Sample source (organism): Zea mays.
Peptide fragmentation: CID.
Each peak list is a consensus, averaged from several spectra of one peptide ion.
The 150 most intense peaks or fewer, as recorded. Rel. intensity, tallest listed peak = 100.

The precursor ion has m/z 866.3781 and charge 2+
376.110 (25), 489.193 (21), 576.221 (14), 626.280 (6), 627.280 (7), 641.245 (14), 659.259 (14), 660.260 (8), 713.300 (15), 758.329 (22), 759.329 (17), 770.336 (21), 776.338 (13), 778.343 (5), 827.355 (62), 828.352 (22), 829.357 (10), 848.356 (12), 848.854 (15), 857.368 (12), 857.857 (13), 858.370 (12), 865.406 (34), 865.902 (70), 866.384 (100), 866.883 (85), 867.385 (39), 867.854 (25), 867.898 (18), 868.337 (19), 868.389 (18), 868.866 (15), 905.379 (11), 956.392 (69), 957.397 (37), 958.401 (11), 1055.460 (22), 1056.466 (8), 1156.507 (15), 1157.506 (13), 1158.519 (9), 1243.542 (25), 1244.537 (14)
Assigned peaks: y5 = 626.280, y6 = 713.300, y7 = 770.336, y8 = 827.355, y9 = 956.392, y10 = 1055.460, y11 = 1156.507, y12 = 1243.542, b3 = 376.110, b4 = 489.193, b5 = 576.221, b7 = 776.338, b8 = 905.379, b6-H2O = 659.259, b7-H2O = 758.329, parent-H2O 2+ = 857.368, parent-NH3 2+ = 857.857, b6-H2O isotope = 660.260, b7-H2O isotope = 759.329, y8 isotope = 828.352, y8 2nd isotope = 829.357, parent-NH3 2+ isotope = 858.370, y9 isotope = 957.397, y9 2nd isotope = 958.401, y10 isotope = 1056.466, y11 isotope = 1157.506, y11 2nd isotope = 1158.519, y12 isotope = 1244.537
Peptide matches: {"MDELSTVEGGSNYSSR": "firm, 99%"}
Modifications: none
Calculated monoisotopic mass: 1730.7417 Da
Backbone bonds with an ion: 9 of 15
Stretches of unproven order: M1-E3, N12-R16